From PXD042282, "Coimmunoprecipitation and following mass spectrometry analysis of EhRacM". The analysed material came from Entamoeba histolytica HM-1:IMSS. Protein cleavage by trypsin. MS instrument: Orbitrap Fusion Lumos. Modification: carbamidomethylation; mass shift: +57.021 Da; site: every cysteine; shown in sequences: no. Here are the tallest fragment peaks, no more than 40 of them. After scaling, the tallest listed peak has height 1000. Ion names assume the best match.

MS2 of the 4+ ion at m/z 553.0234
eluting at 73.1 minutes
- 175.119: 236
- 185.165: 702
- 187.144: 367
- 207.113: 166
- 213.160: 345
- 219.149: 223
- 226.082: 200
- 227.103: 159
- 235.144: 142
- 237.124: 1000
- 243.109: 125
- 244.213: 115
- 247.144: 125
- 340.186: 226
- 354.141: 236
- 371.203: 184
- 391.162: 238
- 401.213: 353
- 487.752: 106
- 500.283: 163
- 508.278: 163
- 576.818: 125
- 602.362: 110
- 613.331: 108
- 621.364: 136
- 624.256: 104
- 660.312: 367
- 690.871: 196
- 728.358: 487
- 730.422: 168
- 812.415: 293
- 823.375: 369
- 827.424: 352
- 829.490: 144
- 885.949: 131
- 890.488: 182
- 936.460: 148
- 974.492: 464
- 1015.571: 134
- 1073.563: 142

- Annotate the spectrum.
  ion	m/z
y1	175.119
y5	602.362
y6	730.422
y7	829.490
y8	1015.571
y9++	576.818
y11++	690.871
y13++	812.415
y14++	885.949
a2	237.124
internal FNE	391.162

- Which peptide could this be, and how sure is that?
  1. TYSSFNELDHWVQEGLKR 99%
Probable second peptide in the scan: ENQVLVFVDELHSK (3+, m/z 552.96): y3 371.203, y5 613.331, y6 728.358, y7 827.424, y8 974.492, y9 1073.563